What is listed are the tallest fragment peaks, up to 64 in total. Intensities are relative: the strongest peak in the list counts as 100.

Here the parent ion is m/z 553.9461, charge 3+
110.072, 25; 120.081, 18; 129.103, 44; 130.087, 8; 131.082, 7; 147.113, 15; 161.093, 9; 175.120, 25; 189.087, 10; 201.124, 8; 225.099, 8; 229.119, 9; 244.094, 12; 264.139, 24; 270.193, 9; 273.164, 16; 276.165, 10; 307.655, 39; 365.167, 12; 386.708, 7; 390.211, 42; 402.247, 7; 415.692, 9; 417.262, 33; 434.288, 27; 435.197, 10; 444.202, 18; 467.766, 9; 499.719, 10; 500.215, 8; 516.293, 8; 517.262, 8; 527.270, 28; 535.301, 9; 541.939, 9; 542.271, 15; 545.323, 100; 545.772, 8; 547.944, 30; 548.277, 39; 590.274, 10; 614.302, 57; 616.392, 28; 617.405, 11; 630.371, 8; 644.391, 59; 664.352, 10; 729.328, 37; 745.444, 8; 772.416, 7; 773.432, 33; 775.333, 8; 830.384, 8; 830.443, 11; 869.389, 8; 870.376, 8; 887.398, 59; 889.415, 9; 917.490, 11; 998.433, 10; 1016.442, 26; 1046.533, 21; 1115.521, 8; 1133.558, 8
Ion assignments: y1 +R 175.120 | y2 +T 276.165 | y3 +N 390.211 | y4 +H 527.270 | y4++ 264.139 | y5 +S 614.302 | y5++ 307.655 | y6 +D 729.328 | y6++ 365.167 | y7 +T 830.384 | y7++ 415.692 | y8 +G 887.398 | y8++ 444.202 | y9 +Q[Deamidated] 1016.442 | y10 +V 1115.521 | b2 +RL 270.193 | b3 +F 417.262 | b4 +Q 545.323 | b4++ 273.164 | b5 +V 644.391 | b6 +Q[Deamidated] 773.432 | b9 +GTD 1046.533 | b10 +S 1133.558 | y8-H2O 869.389 | y8-NH3 870.376 | y8-H2O++ 435.197 | y9-H2O 998.433 | y9-H2O++ 499.719 | y9-NH3++ 500.215 | a5 616.392 | p-H2O+++ 547.944 | p-NH3+++ 548.277 | VQ[Deamidated]-CO internal 201.124 | SH internal 225.099 | VQ[Deamidated] internal 229.119 | imm. H 110.072 | imm. F 120.081
Possible peptides:
1. RLFQVQ[Deamidated]GTDSHNTR, probability 99%
Molecular formula: C69H110N24O24 | Theoretical neutral mass: 1658.8125 Da | Precursor mass error: +2.4 ppm | Explained intensity: 75% | Bond coverage: 12 of 13 | Neutral mass: 1658.816 Da

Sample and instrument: The sample was sourced from Homo sapiens. Fragmentation type: HCD.